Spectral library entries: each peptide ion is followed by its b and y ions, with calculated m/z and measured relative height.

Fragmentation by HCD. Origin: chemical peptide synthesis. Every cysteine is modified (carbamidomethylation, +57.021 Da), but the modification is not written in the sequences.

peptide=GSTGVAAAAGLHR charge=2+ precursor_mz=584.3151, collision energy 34
-----
[145.061,2] = b2;
[175.119,15] = y1;
[246.108,1] = b3;
[303.130,10] = b4;
[312.178,4] = y2;
[312.682,2] = y6^2+;
[348.201,3] = y7^2+;
[383.720,4] = y8^2+;
[402.198,4] = b5;
[425.262,1] = y3;
[433.254,2] = y9^2+;
[461.764,2] = y10^2+;
[473.235,2] = b6;
[482.283,13] = y4;
[512.288,2] = y11^2+;
[553.320,21] = y5;
[615.310,1] = b8;
[624.358,32] = y6;
[695.395,48] = y7;
[766.432,100] = y8;
[865.500,10] = y9;
[922.522,19] = y10;
[1023.569,2] = y11
-----

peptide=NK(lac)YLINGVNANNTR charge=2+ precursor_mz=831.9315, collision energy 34
-----
[175.119,44] = y1;
[276.167,3] = y2;
[315.166,100] = b2;
[478.230,59] = b3;
[504.252,5] = y4;
[591.314,10] = b4;
[689.333,15] = y6;
[788.401,9] = y7;
[845.422,64] = y8
-----

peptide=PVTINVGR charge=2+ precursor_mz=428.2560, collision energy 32
-----
[175.119,15] = y1;
[197.128,33] = b2;
[232.140,3] = y2;
[279.672,1] = y5^2+;
[298.176,10] = b3;
[331.209,2] = y3;
[445.252,16] = y4;
[525.303,1] = b5;
[558.336,19] = y5;
[659.383,100] = y6;
[681.393,1] = b7;
[758.452,18] = y7
-----

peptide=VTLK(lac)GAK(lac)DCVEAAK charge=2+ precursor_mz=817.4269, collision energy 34
-----
[147.113,76] = y1;
[201.123,100] = b2;
[218.150,49] = y2;
[289.187,60] = y3;
[314.207,60] = b3;
[418.230,66] = y4;
[517.298,18] = y5;
[792.356,33] = y7;
[1120.530,91] = y10
-----

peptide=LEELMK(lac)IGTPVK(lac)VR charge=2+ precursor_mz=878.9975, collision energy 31
-----
[175.119,11] = y1;
[243.134,31] = b2;
[274.187,6] = y2;
[372.177,37] = b3;
[471.293,1] = y8^2+;
[474.303,5] = y3;
[485.261,18] = b4;
[571.351,1] = y9^2+;
[573.372,1] = y4;
[616.301,6] = b5;
[636.871,1] = y10^2+;
[642.349,1] = b11^2+;
[670.425,33] = y5;
[742.407,1] = b12^2+;
[771.472,12] = y6;
[816.417,9] = b6;
[828.494,100] = y7;
[929.501,3] = b7;
[941.578,50] = y8;
[986.523,1] = b8;
[1141.694,24] = y9;
[1272.734,16] = y10;
[1385.818,4] = y11;
[1514.861,1] = y12
-----

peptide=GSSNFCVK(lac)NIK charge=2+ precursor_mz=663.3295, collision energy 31
-----
[145.061,46] = b2;
[147.113,84] = y1;
[260.197,32] = y2;
[337.216,1] = y5^2+;
[346.136,14] = b4;
[374.240,81] = y3;
[490.765,12] = y7^2+;
[493.204,27] = b5;
[533.735,1] = b9^2+;
[574.356,100] = y4;
[591.303,1] = y9^2+;
[634.819,1] = y10^2+;
[673.424,99] = y5;
[952.419,1] = b8;
[1181.598,1] = y9
-----

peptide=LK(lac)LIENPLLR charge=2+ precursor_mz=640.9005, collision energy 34
-----
[175.119,17] = y1;
[288.203,6] = y2;
[314.207,49] = b2;
[427.292,14] = b3;
[498.340,12] = y4;
[612.383,13] = y5;
[741.425,26] = y6;
[854.509,44] = y7;
[967.594,100] = y8;
[1167.710,4] = y9
-----

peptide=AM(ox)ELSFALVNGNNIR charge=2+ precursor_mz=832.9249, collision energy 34
-----
[175.119,75] = y1;
[219.080,55] = b2;
[288.203,26] = y2;
[348.122,63] = b3;
[402.246,6] = y3;
[461.206,8] = b4;
[573.310,22] = y5;
[687.353,52] = y6;
[786.422,63] = y7;
[899.506,70] = y8;
[970.543,73] = y9;
[1117.611,59] = y10;
[1204.643,100] = y11;
[1317.727,27] = y12;
[1446.770,32] = y13
-----

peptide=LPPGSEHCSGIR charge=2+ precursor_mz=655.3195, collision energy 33
-----
[175.119,7] = y1;
[211.144,11] = b2;
[501.725,5] = y9^2+;
[550.251,54] = y10^2+;
[598.777,98] = y11^2+;
[729.346,10] = y6;
[945.421,5] = y8;
[1002.442,11] = y9;
[1099.495,100] = y10
-----

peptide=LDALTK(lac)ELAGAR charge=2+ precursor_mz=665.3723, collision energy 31
-----
[175.119,36] = y1;
[229.118,68] = b2;
[246.156,4] = y2;
[300.155,81] = b3;
[303.178,31] = y3;
[374.215,27] = y4;
[408.732,3] = y7^2+;
[413.239,8] = b4;
[459.256,11] = y8^2+;
[487.299,27] = y5;
[514.287,5] = b5;
[515.798,2] = y9^2+;
[551.317,4] = y10^2+;
[616.341,46] = y6;
[714.403,3] = b6;
[816.457,50] = y7;
[843.446,3] = b7;
[917.505,100] = y8;
[956.530,1] = b8;
[1027.567,1] = b9;
[1030.589,25] = y9;
[1101.626,17] = y10;
[1216.653,10] = y11
-----

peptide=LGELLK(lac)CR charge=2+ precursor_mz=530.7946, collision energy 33
-----
[171.113,63] = b2;
[175.119,67] = y1;
[300.155,100] = b3;
[413.239,19] = b4;
[526.324,4] = b5;
[947.498,57] = y7
-----

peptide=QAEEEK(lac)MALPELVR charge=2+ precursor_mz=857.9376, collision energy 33
-----
[175.119,22] = y1;
[200.103,15] = b2;
[274.187,5] = y2;
[329.146,13] = b3;
[387.271,11] = y3;
[458.188,4] = b4;
[516.314,3] = y4;
[564.826,1] = y9^2+;
[587.231,6] = b5;
[613.367,100] = y5;
[726.451,35] = y6;
[787.347,3] = b6;
[797.488,71] = y7;
[918.387,2] = b7;
[928.528,74] = y8;
[989.424,2] = b8;
[1128.645,41] = y9;
[1257.687,24] = y10;
[1386.730,21] = y11;
[1515.772,16] = y12;
[1586.809,3] = y13
-----

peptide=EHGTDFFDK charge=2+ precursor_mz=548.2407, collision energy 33
-----
[147.113,39] = y1;
[262.140,52] = y2;
[267.109,58] = b2;
[324.130,8] = b3;
[409.208,27] = y3;
[425.178,2] = b4;
[483.719,43] = y8^2+;
[540.205,7] = b5;
[556.277,30] = y4;
[671.304,11] = y5;
[687.273,14] = b6;
[772.351,11] = y6;
[829.373,100] = y7;
[834.342,4] = b7;
[949.369,4] = b8;
[966.432,2] = y8
-----

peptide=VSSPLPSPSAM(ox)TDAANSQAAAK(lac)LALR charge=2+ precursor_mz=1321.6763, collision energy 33
-----
[175.119,44] = y1;
[274.140,6] = b3;
[288.203,19] = y2;
[359.240,46] = y3;
[371.193,15] = b4;
[472.324,45] = y4;
[484.277,14] = b5;
[672.440,34] = y5;
[743.477,39] = y6;
[765.414,14] = b8;
[814.515,45] = y7;
[885.552,41] = y8;
[987.999,80] = y19^2+;
[1013.610,24] = y9;
[1031.515,8] = y20^2+;
[1080.042,100] = y21^2+;
[1100.642,53] = y10;
[1185.110,16] = y23^2+;
[1214.685,59] = y11;
[1285.722,61] = y12;
[1356.759,63] = y13;
[1471.786,42] = y14;
[1572.834,39] = y15;
[1719.869,10] = y16;
[1877.939,8] = y18;
[1974.991,18] = y19
-----